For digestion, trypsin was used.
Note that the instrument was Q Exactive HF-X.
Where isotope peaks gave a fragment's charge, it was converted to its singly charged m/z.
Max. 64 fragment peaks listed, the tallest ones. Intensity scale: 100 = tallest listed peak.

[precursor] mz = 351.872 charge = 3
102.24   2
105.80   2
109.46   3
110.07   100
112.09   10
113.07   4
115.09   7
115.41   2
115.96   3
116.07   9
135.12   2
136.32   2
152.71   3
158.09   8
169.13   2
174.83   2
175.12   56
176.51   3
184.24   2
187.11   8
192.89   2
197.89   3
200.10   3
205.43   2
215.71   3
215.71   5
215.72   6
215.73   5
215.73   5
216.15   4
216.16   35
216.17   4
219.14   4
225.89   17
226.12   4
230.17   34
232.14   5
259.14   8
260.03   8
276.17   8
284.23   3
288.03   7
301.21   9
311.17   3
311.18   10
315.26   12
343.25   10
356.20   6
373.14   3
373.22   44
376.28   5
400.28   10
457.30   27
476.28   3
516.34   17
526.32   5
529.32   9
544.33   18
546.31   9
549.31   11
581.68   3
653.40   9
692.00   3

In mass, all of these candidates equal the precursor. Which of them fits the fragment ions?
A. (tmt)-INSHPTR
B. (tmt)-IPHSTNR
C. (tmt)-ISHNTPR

Choice A, (tmt)-INSHPTR.

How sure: fairly high, 90%
What each peak is: 175.12 y1, 276.17 y2, 373.22 y3, 187.11 y3^2, 343.25 b1, 457.30 b2, 544.33 b3, 158.09 y1-17, 259.14 y2-17, 356.20 y3-17, 526.32 b3-18, 315.26 a1, 516.34 a3, 110.07 imm H, 112.09 imm R-17, 230.17 tag ion